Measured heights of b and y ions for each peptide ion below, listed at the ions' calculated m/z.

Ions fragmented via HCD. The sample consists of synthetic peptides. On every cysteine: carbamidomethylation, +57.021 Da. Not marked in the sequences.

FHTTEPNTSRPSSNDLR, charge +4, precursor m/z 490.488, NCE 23
175.119|52 "y1"
285.135|194 "b2"
288.203|397 "y2"
308.640|78 "b5++"
357.166|45 "b6++"
378.195|39 "y10+++"
386.182|62 "b3"
403.230|33 "y3"
414.188|29 "b7++"
448.560|999 "y12+++"
487.230|106 "b4"
516.265|517 "y9++"
517.273|82 "y4"
566.789|970 "y10++"
586.278|609 "b10++"
595.611|25 "b16+++"
604.305|73 "y5"
616.273|730 "b5"
623.810|734 "y11++"
672.337|276 "y12++"
678.321|88 "b12++"
713.325|30 "b6"
827.368|62 "b7"

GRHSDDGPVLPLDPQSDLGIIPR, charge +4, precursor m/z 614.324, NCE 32
175.119|105 "y1"
214.130|23 "b2"
272.172|356 "y2"
277.128|18 "b5++"
334.641|17 "b6++"
351.189|15 "b3"
363.152|62 "b7++"
385.256|276 "y3"
411.678|444 "b8++"
438.221|41 "b4"
461.212|724 "b9++"
498.340|173 "y4"
517.754|579 "b10++"
548.311|408 "y10++"
553.248|37 "b5"
555.361|999 "y5"
566.281|122 "b11++"
605.825|99 "y11++"
622.823|49 "b12++"
668.275|126 "b6"
668.445|261 "y6"
680.336|314 "b13++"
710.893|89 "y13++"
725.296|155 "b7"
728.863|40 "b14++"
767.435|41 "y14++"
783.472|181 "y7"
792.892|35 "b15++"
836.408|23 "b16++"
870.504|405 "y8"
893.921|51 "b17++"
921.417|274 "b9"
978.974|30 "b19++"
998.563|65 "y9"
1034.501|444 "b10"
1035.516|261 "b20++"
1095.616|96 "y10"
1359.665|65 "b13"

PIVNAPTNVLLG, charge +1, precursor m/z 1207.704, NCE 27
211.144|71 "b2"
310.213|98 "b3"
424.255|191 "b4"
495.293|723 "b5"
592.345|61 "b6"
693.393|165 "b7"
713.419|959 "y7"
784.456|246 "y8"
807.436|221 "b8"
898.499|83 "y9"
906.504|999 "b9"
997.568|72 "y10"
1019.588|657 "b10"
1132.672|648 "b11"

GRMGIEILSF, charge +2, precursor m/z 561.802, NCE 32
166.086|751 "y1"
253.118|737 "y2"
322.663|34 "b6++"
366.202|33 "y3"
379.205|70 "b7++"
515.276|91 "b5"
644.318|883 "b6"
757.403|999 "b7"
870.487|723 "b8"
957.519|247 "b9"

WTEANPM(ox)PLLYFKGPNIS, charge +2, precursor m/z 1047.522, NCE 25
288.134|214 "b2"
417.177|236 "b3"
430.230|138 "y4"
487.251|198 "y5"
488.214|246 "b4"
602.257|541 "b5"
615.346|429 "y6"
698.371|40 "y12++"
699.310|69 "b6"
746.897|684 "y13++"
762.414|511 "y7"
803.919|89 "y14++"
846.345|312 "b7"
903.958|44 "y16++"
925.478|764 "y8"
938.459|30 "b16++"
954.482|60 "y17++"
995.001|87 "b17++"
1038.562|342 "y9"
1056.482|86 "b9"
1151.646|66 "y10"
1169.566|124 "b10"
1248.699|999 "y11"
1395.734|54 "y12"
1479.698|42 "b12"
1492.787|882 "y13"
1606.830|128 "y14"
1664.814|39 "b14"
1677.867|46 "y15"